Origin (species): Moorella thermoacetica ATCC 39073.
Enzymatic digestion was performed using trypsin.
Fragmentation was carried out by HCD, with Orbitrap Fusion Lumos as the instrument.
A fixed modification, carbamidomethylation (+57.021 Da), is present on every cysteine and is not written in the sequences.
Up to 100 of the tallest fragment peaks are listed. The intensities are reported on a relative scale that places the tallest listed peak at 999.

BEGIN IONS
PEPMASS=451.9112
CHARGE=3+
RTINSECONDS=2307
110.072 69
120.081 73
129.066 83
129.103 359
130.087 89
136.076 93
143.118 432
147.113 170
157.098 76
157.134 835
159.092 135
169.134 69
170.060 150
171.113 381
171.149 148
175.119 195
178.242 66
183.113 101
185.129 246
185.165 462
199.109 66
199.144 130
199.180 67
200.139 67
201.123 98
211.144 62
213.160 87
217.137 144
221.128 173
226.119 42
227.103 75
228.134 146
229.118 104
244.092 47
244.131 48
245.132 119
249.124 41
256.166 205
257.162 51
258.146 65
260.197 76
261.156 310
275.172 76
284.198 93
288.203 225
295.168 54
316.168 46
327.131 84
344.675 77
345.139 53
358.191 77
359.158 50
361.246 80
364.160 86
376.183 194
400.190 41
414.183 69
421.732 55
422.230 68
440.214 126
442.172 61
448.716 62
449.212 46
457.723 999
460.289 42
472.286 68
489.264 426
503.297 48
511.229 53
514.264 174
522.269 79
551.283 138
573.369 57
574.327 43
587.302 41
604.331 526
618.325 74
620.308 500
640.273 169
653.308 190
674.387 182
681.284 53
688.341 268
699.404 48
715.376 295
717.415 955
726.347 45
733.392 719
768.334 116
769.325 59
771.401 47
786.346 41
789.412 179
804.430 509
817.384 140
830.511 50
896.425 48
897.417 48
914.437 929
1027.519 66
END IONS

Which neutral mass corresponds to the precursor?
1352.712 Da, found by subtracting 1.00728 from the m/z and multiplying the difference by 3.

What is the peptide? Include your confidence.
1. AGVVIPEHFEQK	firm

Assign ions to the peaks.
110.072 H immonium, 120.081 F immonium, 129.066 b2, 129.103 y1-H2O, 130.087 y1-NH3, 147.113 y1, 200.139 a3, 228.134 b3, 256.166 int. GVV, 257.162 y2-H2O, 258.146 y2-NH3, 275.172 y2, 344.675 y5(2+), 364.160 int. PEH, 400.190 y6-H2O(2+), 448.716 y7-H2O(2+), 449.212 y7-NH3(2+), 457.723 y7(2+), 511.229 int. PEHF, 514.264 y8(2+), 551.283 y4, 604.331 y10-H2O(2+), 640.273 int. PEHFE, 688.341 y5, 768.334 int. PEHFEQ, 817.384 y6, 896.425 y7-H2O, 897.417 y7-NH3, 914.437 y7, 1027.519 y8
Another precursor seems to contribute: VALMLDNK (2+, m/z 452.25): 171.113 b2, 261.156 y2, 284.198 b3, 376.183 y3, 489.264 y4, 620.308 y5, 733.392 y6, 804.430 y7